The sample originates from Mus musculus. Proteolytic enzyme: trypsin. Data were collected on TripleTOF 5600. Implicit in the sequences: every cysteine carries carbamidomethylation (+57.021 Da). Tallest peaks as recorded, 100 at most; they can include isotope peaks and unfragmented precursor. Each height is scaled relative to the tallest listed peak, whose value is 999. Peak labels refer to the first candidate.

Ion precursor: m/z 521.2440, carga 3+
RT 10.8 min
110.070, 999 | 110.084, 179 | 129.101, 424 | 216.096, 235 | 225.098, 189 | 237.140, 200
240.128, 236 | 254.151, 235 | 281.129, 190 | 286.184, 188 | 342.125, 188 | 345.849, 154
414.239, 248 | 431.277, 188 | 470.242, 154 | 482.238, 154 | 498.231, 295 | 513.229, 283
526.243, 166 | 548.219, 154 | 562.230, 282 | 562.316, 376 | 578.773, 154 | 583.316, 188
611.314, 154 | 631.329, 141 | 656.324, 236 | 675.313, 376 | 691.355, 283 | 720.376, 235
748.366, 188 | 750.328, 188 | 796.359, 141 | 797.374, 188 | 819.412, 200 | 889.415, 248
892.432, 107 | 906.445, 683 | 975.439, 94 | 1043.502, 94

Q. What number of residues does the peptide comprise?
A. Peptide length = 12 residues.

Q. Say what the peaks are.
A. 110.070 -> H immonium, 286.184 -> y2-NH3, 562.316 -> y4, 691.355 -> y5, 819.412 -> y6, 889.415 -> y7-NH3, 906.445 -> y7, 1043.502 -> y8

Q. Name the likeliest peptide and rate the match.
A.
1) M(+15.99)EELHSQEMQKR (prob. 99%)

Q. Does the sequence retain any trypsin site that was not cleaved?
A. 1, C-terminal to K11.

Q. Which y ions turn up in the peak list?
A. y4, y5, y6, y7 and y8.